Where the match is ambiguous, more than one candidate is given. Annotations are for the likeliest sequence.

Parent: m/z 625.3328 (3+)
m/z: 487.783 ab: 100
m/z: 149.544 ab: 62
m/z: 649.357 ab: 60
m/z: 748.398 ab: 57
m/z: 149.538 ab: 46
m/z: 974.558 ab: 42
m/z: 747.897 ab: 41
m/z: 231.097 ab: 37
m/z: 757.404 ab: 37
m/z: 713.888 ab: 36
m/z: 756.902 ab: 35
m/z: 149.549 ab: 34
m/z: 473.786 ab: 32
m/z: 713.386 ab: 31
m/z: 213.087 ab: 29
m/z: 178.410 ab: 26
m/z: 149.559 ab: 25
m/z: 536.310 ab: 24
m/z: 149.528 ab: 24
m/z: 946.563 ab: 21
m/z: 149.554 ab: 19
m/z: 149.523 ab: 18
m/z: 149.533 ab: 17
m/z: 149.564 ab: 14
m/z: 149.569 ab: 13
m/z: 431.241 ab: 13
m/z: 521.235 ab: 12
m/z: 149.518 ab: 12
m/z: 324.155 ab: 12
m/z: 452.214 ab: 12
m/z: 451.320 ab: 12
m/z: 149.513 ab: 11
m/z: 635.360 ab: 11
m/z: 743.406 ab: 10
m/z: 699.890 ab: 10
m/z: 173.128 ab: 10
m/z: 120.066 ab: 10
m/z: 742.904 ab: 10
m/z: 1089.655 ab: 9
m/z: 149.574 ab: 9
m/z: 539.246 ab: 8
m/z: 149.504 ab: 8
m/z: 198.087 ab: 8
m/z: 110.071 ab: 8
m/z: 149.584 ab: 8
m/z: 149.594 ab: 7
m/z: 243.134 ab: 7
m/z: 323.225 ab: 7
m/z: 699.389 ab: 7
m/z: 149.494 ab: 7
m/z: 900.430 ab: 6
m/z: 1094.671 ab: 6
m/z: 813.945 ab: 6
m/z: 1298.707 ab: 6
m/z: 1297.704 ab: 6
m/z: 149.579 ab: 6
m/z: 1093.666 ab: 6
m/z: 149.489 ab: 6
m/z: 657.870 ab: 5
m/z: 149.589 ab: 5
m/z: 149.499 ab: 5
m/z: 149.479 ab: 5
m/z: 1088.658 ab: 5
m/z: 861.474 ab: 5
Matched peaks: {"120.066": "y1+ +T", "900.430": "y8+", "861.474": "b5+", "431.241": "b5++", "974.558": "b6+ +I", "487.783": "b6++", "536.310": "b7++ +P", "1297.704": "b9+ +PE", "649.357": "b9++", "713.386": "b10++ +Q", "756.902": "b11++ +S", "231.097": "y2-H2O+", "747.897": "b11-H2O++", "946.563": "a6+", "324.155": "internal PPE", "452.214": "internal PPEQ", "539.246": "internal PPEQS", "713.888": "b10++ iso1", "748.398": "b11-H2O++ iso1", "757.404": "b11++ iso1", "1298.707": "b9+ iso1"}
Sequence: (+304.21)-DREVGIPPEQSLET
ID confidence: 0.99
Close rivals: n/a
Mass error: +0.6 ppm; Cleavages seen: 7 of 13; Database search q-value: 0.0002; Protein: Actin-related protein 3 (ACTR3, P61158); Residues: 210-223; Observed mass: 1872.977 Da

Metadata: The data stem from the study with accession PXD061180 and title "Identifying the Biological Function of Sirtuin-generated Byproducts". Sample species: Homo sapiens. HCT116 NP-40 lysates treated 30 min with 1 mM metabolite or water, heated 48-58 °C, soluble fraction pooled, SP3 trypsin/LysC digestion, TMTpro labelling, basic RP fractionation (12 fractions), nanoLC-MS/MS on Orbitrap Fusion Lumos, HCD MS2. The sample: strain: HCT116; material: cell lysate; extract: soluble fraction after 48-58 °C heat gradient; multiplexed treatments: water control, O-acetyl-ADP-ribose, ADP-ribose, nicotinamide, NAD, AMP (1 mM each). Cleaved with trypsin. MS2 spectra: HCD, acquired on Orbitrap Fusion Lumos.